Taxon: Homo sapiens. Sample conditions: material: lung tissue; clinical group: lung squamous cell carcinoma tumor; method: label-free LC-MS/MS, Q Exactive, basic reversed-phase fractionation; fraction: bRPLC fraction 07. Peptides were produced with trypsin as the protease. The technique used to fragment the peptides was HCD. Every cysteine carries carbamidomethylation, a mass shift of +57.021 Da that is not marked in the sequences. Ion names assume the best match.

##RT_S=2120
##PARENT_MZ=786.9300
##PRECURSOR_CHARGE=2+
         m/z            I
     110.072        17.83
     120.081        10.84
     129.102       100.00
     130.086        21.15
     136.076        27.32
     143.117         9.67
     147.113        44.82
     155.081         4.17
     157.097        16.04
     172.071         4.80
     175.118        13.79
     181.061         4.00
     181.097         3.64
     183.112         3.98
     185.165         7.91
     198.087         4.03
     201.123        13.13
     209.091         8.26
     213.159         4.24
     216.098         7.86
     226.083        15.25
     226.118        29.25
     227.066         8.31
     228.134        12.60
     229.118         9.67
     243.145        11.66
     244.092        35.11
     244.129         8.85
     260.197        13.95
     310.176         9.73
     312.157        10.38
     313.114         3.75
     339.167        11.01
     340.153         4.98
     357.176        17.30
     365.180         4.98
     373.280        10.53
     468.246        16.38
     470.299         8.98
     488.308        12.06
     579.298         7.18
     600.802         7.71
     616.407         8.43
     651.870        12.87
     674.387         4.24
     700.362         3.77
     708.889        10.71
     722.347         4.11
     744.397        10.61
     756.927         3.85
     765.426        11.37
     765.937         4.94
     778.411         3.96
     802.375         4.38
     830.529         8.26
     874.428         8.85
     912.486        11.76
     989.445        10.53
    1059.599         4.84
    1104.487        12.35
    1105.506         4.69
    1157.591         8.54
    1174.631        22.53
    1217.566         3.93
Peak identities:
- 129.102: a1
- 130.086: y1-17
- 147.113: y1
- 157.097: b1
- 201.123: internal DL-28
- 229.118: internal DL
- 243.145: a2
- 244.129: internal KD
- 260.197: y2
- 373.280: y3
- 470.299: y4-18
- 488.308: y4
- 600.802: b10^2
- 616.407: y5
- 651.870: y11^2
- 708.889: y12^2
- 778.411: parent-17^2
- 830.529: y7
- 1059.599: y9
- 1174.631: y10
Leading candidate: [Carbamyl]-LNKDNDTLKDLLK (99%)
Precursor mass error: -4.1 ppm; Bonds covered: 10 of 12; Protein match: Golgi reassembly-stacking protein 2 (GORASP2, Q9H8Y8); Neutral mass: 1571.845 Da; Order not shown by the fragments: N5-D6, T7-L8